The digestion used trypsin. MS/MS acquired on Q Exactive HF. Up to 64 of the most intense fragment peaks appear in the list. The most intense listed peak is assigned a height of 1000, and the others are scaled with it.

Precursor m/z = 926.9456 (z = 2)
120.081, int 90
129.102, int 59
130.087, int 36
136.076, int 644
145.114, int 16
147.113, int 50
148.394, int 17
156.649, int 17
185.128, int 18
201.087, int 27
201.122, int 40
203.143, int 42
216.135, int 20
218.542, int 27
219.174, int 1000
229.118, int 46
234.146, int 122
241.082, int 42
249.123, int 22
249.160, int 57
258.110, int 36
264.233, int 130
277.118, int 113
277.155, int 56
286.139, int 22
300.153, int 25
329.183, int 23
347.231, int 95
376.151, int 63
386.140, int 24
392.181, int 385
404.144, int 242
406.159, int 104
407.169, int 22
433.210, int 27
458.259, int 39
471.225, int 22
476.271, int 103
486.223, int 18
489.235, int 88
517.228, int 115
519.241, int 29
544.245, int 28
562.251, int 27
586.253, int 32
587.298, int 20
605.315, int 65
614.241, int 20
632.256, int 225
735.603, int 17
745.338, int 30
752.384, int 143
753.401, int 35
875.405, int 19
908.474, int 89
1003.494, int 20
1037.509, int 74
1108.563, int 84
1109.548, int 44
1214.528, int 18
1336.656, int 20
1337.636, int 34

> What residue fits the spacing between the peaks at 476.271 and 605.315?
Here the gap is 129.044, a match for glutamate (E) with its residue mass of 129.043.

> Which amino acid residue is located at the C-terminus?
Lysine, K.

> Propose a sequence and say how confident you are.
(-17.03)-QEYLDLAEGVFEELSK
Match probability: 99%

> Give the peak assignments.
ion	m/z
immonium F	120.081
y1-H2O	129.102
y1-NH3	130.087
immonium Y	136.076
y1	147.113
int. LA	185.128
int. AE	201.087
int. LS	201.122
y2-H2O	216.135
int. LD	229.118
y2	234.146
b2	241.082
int. FE-CO	249.123
int. YL-CO	249.160
int. AEG	258.110
int. FE	277.118
int. YL	277.155
int. EGV	286.139
int. DLA	300.153
y3	347.231
a3	376.151
b3-H2O	386.140
int. YLD	392.181
b3	404.144
int. FEE	406.159
int. EGVF	433.210
y4-H2O	458.259
y4	476.271
a4	489.235
b4	517.228
int. FEEL	519.241
y5-H2O	587.298
y5	605.315
b5-H2O	614.241
b5	632.256
b6	745.338
y6	752.384
y8	908.474
y9	1037.509
y10	1108.563
y12	1336.656

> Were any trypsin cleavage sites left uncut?
No.

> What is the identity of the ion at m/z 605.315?
The peak at m/z 605.315 is y5: the last 5 residues (EELSK), charge 1+.